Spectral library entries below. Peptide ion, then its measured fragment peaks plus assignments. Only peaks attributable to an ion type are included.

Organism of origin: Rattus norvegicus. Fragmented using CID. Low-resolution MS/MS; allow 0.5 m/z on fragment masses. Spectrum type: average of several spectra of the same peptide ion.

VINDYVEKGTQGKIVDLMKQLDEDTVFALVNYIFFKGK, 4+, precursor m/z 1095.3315
626.40 (21) <y5>
739.40 (16) <y6>
823.10 (16) <b15(2+)>
880.50 (23) <b16(2+)>
902.60 (21) <y7>
937.20 (20) <b17(2+)>
945.90 (42) <y16(2+)>
1016.50 (63) <y8>
1017.50 (32) <y8 iso1>
1060.20 (18) <y18(2+)>
1066.50 (31) <b19(2+)>
1187.30 (28) <b21(2+)>
1188.30 (35) <y20(2+)>
1214.10 (34) <b32(3+)>
1225.90 (29) <y32(3+)>
1228.60 (41) <y10>
1229.70 (29) <y10 iso1>
1244.90 (100) <b22(2+)>
1254.00 (30) <y21(2+)>
1299.60 (30) <y11>
1310.60 (38) <y22(2+)>
1366.90 (16) <b24(2+)>
1368.00 (26) <y23(2+)>
1417.30 (30) <b25(2+) or y24(2+)>
1446.70 (45) <y12>
1447.70 (32) <y12 iso1>
1467.00 (43) <b26(2+)>
1575.80 (23) <b28(2+)>
Confidence in the match: high, 99%

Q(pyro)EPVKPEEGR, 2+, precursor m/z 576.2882
232.10 (22) <y2>
338.10 (11) <b3>
343.10 (2) <y3-H2O>
358.40 (16) <y6(2+)>
361.20 (18) <y3>
362.20 (2) <y3 iso1>
409.10 (10) <a4>
437.10 (9) <b4>
438.10 (1) <b4 iso1>
456.40 (56) <y8(2+)>
490.20 (3) <y4>
565.30 (2) <b5>
587.30 (100) <y5>
588.30 (30) <y5 iso1>
662.40 (2) <b6>
715.40 (23) <y6>
716.50 (7) <y6 iso1>
791.40 (3) <b7>
792.30 (1) <b7 iso1>
814.50 (2) <y7>
920.40 (8) <b8>
921.50 (4) <b8 iso1>
Confidence in the match: high, 99%